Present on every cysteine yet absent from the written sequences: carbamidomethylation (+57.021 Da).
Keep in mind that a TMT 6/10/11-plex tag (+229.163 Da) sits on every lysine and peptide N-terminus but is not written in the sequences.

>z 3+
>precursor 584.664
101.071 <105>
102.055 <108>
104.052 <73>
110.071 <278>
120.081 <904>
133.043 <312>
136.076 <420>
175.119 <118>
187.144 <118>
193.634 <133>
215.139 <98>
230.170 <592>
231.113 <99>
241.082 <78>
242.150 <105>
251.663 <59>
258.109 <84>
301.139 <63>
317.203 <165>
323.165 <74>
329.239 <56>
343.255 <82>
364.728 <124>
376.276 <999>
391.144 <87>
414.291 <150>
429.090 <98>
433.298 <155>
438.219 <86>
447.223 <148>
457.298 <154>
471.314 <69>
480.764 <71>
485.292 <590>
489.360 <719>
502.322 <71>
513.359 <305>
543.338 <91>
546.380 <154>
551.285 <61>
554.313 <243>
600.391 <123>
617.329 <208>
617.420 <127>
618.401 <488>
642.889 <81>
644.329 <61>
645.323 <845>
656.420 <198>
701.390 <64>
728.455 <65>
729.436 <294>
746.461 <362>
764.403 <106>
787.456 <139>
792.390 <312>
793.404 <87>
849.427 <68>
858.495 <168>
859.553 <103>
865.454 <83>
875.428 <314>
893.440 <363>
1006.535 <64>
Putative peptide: SPACFTLQELK
Match probability: 99%
PTMs: only the fixed ones
Formula: C73[13C]8H132N16[15N]2O22S
Calculated monoisotopic mass: 1750.9693 Da
Matched intensity: 65%
Bond coverage: 9 of 10
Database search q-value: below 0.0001
Order taken from the database: P2-A3
Assignments:
mz,ion
376.276,y1
120.081,imm(F)
645.323,b4
489.360,y2
230.170,tag ion
485.292,b3
618.401,y3
893.440,b6
746.461,y4
875.428,b6-H2O
133.043,imm(C(cam))
792.390,b5
729.436,y4-NH3
617.329,a4
317.203,b1
457.298,a3
364.728,y4-H2O++
600.391,y3-H2O
187.144,int(TL-CO)
102.055,imm(E)
242.150,int(LQ)
101.071,imm(Q)
859.553,y5
215.139,int(TL)
258.109,int(QE)
728.455,y4-H2O

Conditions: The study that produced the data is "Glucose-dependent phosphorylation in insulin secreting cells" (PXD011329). Sample origin: Rattus norvegicus. Sample conditions: strain: INS-1E; material: cell lysate; medium: Krebs-Ringer bicarbonate HEPES buffer; multiplexed conditions: high glucose 16.7 mM and low glucose 2.5 mM at 5, 30 and 60 min. Digestion: trypsin. Instrument used: LTQ Orbitrap Elite.